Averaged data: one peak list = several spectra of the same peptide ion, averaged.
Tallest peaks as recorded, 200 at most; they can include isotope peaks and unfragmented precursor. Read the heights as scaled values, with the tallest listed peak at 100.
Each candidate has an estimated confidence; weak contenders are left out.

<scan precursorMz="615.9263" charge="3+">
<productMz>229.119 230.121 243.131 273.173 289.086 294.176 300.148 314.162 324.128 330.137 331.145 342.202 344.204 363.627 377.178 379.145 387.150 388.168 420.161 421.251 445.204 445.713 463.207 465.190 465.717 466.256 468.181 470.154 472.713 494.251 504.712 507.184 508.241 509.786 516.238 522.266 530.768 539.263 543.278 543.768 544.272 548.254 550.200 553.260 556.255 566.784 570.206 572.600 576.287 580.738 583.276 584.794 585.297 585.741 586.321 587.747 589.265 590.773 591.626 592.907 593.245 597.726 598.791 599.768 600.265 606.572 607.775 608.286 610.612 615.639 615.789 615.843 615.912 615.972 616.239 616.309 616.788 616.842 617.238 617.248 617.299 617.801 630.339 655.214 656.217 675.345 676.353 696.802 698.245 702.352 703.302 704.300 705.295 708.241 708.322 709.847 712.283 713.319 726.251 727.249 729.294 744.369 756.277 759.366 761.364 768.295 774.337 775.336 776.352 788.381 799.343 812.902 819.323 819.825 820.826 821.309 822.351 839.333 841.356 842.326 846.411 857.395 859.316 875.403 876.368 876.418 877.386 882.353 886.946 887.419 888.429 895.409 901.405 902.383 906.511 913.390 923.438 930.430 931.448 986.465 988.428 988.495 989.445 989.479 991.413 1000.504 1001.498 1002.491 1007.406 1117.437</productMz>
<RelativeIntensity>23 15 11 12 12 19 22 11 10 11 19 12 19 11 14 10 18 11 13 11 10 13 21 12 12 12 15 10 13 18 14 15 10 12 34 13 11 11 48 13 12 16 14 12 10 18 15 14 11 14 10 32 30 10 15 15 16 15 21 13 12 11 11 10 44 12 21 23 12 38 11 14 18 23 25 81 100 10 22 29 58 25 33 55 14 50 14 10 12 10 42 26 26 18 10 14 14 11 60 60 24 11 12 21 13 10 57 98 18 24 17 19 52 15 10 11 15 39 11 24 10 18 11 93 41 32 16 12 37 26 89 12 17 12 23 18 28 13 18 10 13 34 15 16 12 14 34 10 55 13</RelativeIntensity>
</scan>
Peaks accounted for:
* 324.128 = b3
* 363.627 = b8 2+
* 463.207 = y4
* 468.181 = internal EHNS
* 587.747 = y10-NH3 2+
* 600.265 = y5
* 615.912 = prec 3+
* 616.239 = prec 3+ iso1
* 655.214 = b7
* 656.217 = b7 iso1
* 698.245 = a8
* 708.241 = b8-H2O
* 712.283 = y6-NH3
* 726.251 = b8
* 819.323 = y15 2+
* 819.825 = y15 2+ iso1
* 839.333 = b9
* 876.368 = y7
* 877.386 = y7 iso1
* 1007.406 = y8
* 1117.437 = b11
Top hit: AHDGGC[Carbamidomethyl]GALMFEHNSDK
Conf.: very strong
Mods: carbamidomethylation on C6 | Molecular formula: C75H112N24O27S2 | Calculated mass: 1844.7570 Da | Intensity explained: 17% | Stretches of unproven order: A1-H2, G4-G7, N14-K17

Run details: The origin of the sample is Zea mays. Ion dissociation was performed by CID.